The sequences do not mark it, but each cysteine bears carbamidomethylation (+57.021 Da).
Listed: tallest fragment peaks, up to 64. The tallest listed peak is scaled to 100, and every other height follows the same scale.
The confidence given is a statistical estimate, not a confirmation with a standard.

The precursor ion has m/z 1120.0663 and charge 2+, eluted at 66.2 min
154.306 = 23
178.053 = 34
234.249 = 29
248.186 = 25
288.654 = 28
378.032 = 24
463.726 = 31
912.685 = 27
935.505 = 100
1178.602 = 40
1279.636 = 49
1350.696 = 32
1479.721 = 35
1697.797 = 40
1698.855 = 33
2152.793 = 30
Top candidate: IKGQDFAEATNEPGLAFAFGR [90%]
PTMs: none
Monoisotopic mass: 2238.1069 Da
Mass error: +5.0 ppm
Cleavages seen: 6 of 20
From protein: saccharopepsin (ASPBRDRAFT_203769, A0A1L9UWL2)
Location: 167-187
Fragment assignments:
y9	935.505
y11	1178.602
y12	1279.636
y13	1350.696
y14	1479.721
y16	1697.797

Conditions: The sample originates from Aspergillus brasiliensis CBS 101740. The sample: strain: CBS 101740; material: conidia; treatment: pulsed light; dose: 1.24 J/cm2. Proteins were digested with trypsin. Acquisition was done on Q Exactive HF.